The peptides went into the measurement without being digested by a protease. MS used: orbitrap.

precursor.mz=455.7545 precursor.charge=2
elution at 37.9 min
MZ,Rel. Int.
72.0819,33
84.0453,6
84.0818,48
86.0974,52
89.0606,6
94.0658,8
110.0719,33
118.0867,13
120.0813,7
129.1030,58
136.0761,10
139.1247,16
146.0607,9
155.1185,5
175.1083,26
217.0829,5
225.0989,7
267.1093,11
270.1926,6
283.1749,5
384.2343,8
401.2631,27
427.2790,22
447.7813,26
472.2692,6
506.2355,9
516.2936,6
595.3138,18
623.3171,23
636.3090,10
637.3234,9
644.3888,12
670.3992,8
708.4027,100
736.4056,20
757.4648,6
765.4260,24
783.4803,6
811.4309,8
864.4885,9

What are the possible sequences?
- HEKEVLGV: near certain

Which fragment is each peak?
y_1 (118.0867), y_2 (175.1083), b_2 (267.1093), b_5 (623.3171), b_6 (736.4056), b_4-H2O (506.2355), a_6 (708.4027), immonium V (72.0819), immonium E-H2O (84.0453), immonium K-NH3 (84.0818), immonium L/I (86.0974), immonium H (110.0719)